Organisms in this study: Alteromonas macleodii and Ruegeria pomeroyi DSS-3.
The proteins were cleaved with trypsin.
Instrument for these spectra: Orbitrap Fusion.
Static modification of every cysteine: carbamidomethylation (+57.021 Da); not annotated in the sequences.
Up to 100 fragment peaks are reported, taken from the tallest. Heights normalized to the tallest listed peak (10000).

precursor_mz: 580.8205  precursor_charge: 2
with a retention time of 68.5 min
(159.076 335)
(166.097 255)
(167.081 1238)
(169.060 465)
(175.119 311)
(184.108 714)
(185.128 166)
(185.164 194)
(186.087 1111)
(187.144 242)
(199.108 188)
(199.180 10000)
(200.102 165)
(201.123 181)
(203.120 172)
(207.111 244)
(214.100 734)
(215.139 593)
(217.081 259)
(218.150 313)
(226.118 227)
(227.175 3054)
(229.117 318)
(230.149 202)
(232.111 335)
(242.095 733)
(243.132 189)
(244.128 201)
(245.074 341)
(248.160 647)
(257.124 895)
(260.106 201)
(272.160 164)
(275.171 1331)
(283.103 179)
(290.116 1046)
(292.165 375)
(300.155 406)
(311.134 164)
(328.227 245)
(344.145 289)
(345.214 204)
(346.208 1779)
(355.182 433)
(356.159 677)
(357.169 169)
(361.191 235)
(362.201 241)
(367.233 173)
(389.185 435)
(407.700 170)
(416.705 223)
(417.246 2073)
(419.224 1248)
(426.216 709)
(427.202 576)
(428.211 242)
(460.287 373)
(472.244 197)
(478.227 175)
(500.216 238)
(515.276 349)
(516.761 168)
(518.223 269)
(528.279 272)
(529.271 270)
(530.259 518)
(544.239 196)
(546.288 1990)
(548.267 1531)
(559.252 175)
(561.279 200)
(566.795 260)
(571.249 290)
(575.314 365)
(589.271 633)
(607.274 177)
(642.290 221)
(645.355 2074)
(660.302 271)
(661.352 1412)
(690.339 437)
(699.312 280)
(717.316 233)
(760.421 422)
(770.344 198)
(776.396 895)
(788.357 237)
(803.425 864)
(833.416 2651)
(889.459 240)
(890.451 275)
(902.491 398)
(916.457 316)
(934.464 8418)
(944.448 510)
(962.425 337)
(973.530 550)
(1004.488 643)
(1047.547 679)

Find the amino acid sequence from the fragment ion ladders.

The precursor has m/z 580.8205 and charge 2+, which gives a neutral mass of 1159.626 Da.

Starting from water plus a proton (19.018), the y series reads from the C-terminus:
y2 218.150: +199.132 = possibly A + K
y3 275.171: +57.021 = G
y4 346.208: +71.037 = A
y5 417.246: +71.038 = A
y6 546.288: +129.042 = E
y7 645.355: +99.067 = V
y8 776.396: +131.041 = M
y9 833.416: +57.020 = G
y10 934.464: +101.048 = T
y11 1047.547: +113.083 = L/I
From the end of the y ladder to the whole peptide (MH+): 113.09 = L/I

Together the steps give LLTGMVEAAG<199.132>, with each open stretch written as its mass. I and L are not distinguished.

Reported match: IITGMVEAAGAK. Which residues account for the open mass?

Gap 199.132 -> AK (199.132)
The whole peptide comes to 1159.627 Da, against 1159.626 measured.

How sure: very high, 99%
Labelled peaks: a2 199.180, y10 934.464, b2 227.175, y9 833.416, y7 645.355, y5 417.246, y6 546.288, y4 346.208, y3 275.171, int TGM 290.116, y8 776.396, y11 1047.547, int IT 215.139, int TGMV 389.185, int VEA 300.155, y11-H2O++ 515.276, int TG 159.076, int VE 229.117, y10-H2O 916.457, y2 218.150, y6-H2O 528.279, int IT-CO 187.144, y2-NH3 201.123, b4-H2O 367.233, int AAG 200.102, int ITG 272.160
Further peaks fit a co-eluting peptide: GQAVLDDTALR [z=2] - y1 175.119, b2 186.087, b3 257.124, y4 460.287, y5 575.314, y6 690.339, y7 803.425, y8 902.491, y9 973.530